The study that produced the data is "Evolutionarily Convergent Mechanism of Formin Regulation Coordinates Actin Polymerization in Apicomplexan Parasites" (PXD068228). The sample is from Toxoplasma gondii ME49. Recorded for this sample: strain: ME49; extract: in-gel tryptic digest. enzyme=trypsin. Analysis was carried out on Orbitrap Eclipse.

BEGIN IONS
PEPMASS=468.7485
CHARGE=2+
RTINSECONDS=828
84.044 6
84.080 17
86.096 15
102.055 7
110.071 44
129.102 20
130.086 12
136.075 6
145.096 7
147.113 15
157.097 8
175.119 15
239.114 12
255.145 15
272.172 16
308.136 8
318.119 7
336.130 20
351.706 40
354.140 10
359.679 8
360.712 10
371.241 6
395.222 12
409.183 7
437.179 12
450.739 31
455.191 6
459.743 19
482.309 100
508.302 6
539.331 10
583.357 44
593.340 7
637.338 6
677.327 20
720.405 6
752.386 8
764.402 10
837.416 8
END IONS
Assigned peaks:
mz,ion
175.119,y(1)
272.172,y(2)
482.309,y(4)
583.357,y(5)
360.712,y(6)^2
354.140,b(3)
455.191,b(4)
255.145,y(2)-17
351.706,y(6)-18^2
395.222,y(7)-18^2
336.130,b(3)-18
437.179,b(4)-18
102.055,a(1)
459.743,p-18^2
239.114,internal-HT
84.044,Imm-E-18
86.096,Imm-L/I
110.071,Imm-H
Match: ESHTPLPR
Estimated confidence: 0.99
PTMs: none
Elemental formula: C40H65N13O13
Bonds covered: 5 of 7
Order not shown by the fragments: E1-S2, P5-L6